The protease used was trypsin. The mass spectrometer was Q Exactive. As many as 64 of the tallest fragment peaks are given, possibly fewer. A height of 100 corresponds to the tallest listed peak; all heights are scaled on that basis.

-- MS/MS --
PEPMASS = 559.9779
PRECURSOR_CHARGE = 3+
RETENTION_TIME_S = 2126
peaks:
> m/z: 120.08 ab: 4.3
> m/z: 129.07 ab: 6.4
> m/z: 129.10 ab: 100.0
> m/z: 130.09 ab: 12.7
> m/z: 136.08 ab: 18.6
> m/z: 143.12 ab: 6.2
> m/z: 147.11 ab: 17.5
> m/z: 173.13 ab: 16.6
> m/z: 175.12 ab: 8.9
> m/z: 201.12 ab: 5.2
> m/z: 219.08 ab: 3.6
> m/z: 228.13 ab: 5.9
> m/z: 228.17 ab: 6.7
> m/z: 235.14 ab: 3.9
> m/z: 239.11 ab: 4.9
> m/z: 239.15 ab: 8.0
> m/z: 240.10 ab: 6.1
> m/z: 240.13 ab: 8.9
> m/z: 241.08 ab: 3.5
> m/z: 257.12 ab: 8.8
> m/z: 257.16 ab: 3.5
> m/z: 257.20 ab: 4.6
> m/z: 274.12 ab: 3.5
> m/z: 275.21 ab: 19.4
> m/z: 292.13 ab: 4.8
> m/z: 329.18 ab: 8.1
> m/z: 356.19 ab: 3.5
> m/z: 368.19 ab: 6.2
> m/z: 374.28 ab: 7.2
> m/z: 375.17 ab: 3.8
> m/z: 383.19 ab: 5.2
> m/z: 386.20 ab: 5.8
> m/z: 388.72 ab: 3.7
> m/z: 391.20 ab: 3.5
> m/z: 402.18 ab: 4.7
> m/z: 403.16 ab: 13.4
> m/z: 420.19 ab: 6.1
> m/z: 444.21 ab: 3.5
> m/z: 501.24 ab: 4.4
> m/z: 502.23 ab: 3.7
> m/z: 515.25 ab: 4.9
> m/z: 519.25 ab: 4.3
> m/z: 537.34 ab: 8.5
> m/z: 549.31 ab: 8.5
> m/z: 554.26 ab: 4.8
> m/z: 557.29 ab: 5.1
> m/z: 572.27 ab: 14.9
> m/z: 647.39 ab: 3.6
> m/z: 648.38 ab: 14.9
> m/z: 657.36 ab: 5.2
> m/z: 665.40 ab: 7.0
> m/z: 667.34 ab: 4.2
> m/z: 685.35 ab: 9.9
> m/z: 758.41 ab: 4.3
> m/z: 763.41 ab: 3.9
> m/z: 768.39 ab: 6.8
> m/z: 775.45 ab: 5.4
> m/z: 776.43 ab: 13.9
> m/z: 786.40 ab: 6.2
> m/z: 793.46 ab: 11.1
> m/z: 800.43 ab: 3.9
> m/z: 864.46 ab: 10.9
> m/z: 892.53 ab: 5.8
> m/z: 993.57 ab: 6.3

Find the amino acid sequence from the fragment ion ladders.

The precursor sits at m/z 559.9779 with charge 3+, so the neutral mass is 1676.912 Da.

Stepping through the y ions from the C-terminus, beginning from water plus a proton (19.018):
y1 147.11: +128.09 = K
y2 275.21: +128.10 = K
y3 374.28: +99.07 = V
y4 537.34: +163.06 = Y
y5 665.40: +128.06 = Q
y6 793.46: +128.06 = Q
y7 892.53: +99.07 = V
y8 993.57: +101.04 = T
Step from the final y ion to the whole peptide (MH+): 684.35 = a gap, left open

Start at 1.007 (a proton) and follow the b series from the N-terminus:
b(n) 129.07: +128.06 = maybe Q, or A + G; order not shown
b(n) 257.16: +128.09 = K
b(n) 386.20: +129.04 = E
b(n) 515.25: +129.05 = E
b(n) 572.27: +57.02 = G
b(n) 685.35: +113.08 = L/I
b(n) 786.40: +101.05 = T

What the steps support is <128.06>KEEGLTVQQYVKK; they leave the rest open. L is written for L/I.

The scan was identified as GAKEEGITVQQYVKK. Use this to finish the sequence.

Gap 128.06 -> GA (128.059)
The whole peptide comes to 1676.910 Da, against 1676.912 measured.

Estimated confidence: 0.99
Ions assigned:
* 120.08 = b3-H2O(2+)
* 129.07 = b2
* 129.10 = y1-H2O
* 130.09 = y1-NH3
* 136.08 = immonium Y
* 147.11 = y1
* 173.13 = int(TV-CO)
* 201.12 = int(TV)
* 228.13 = int(VQ)
* 228.17 = int(VK)
* 239.15 = b3-H2O
* 240.13 = b3-NH3
* 257.12 = int(QQ)
* 257.16 = b3
* 257.20 = y2-H2O
* 275.21 = y2
* 292.13 = int(QY)
* 329.18 = int(AKE)
* 356.19 = int(VQQ)
* 368.19 = b4-H2O
* 374.28 = y3
* 386.20 = b4
* 388.72 = y6-NH3(2+)
* 391.20 = int(QYV)
* 420.19 = int(QQY)
* 444.21 = int(KEEG)
* 515.25 = b5
* 537.34 = y4
* 554.26 = b6-H2O
* 572.27 = b6
* 657.36 = a7
* 665.40 = y5
* 667.34 = b7-H2O
* 685.35 = b7
* 768.39 = b8-H2O
* 776.43 = y6-NH3
* 786.40 = b8
* 793.46 = y6
* 892.53 = y7
* 993.57 = y8
Further peaks fit a co-eluting peptide: QKTDVGAFVR (2+, m/z 560.81): y1 175.12, y5 549.31, y6 648.38, y7 763.41, y8 864.46